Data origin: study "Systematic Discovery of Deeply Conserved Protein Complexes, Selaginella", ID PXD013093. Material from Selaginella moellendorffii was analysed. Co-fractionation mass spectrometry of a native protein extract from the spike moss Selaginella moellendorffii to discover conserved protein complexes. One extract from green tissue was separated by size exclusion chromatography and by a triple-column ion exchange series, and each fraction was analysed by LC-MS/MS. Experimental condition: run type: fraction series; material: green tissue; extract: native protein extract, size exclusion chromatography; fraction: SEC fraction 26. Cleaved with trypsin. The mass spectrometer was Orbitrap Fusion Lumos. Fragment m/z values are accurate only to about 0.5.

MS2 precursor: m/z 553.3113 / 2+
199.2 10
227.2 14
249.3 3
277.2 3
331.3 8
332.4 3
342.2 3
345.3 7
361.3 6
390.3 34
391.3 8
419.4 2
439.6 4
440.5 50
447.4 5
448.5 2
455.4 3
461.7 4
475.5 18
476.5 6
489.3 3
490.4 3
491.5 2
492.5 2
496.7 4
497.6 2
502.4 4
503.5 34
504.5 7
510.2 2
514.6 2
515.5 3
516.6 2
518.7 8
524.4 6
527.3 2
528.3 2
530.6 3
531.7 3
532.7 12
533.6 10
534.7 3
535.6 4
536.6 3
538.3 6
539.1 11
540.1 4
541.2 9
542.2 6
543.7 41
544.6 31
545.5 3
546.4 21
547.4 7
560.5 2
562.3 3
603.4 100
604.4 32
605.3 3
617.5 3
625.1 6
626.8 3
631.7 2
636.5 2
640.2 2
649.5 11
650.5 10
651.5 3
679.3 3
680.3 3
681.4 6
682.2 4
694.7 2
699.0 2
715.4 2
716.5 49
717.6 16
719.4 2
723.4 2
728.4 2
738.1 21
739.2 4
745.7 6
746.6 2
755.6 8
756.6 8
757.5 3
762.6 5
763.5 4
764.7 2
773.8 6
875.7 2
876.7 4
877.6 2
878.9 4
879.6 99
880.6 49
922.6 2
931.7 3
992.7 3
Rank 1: LLYIGGQWR, 99%
Cleavages seen: 8 of 8
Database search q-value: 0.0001
Assignments:
m/z 361.3: y2
m/z 489.3: y3
m/z 546.4: y4
m/z 603.4: y5
m/z 716.5: y6
m/z 879.6: y7
m/z 440.5: y7^2
m/z 992.7: y8
m/z 227.2: b2
m/z 390.3: b3
m/z 503.5: b4
m/z 560.5: b5
m/z 617.5: b6
m/z 745.7: b7
m/z 931.7: b8
m/z 199.2: a2
m/z 475.5: a4
m/z 391.3: b3 13C
m/z 504.5: b4 13C
m/z 547.4: y4 13C
m/z 604.4: y5 13C
m/z 717.6: y6 13C
m/z 746.6: b7 13C
m/z 880.6: y7 13C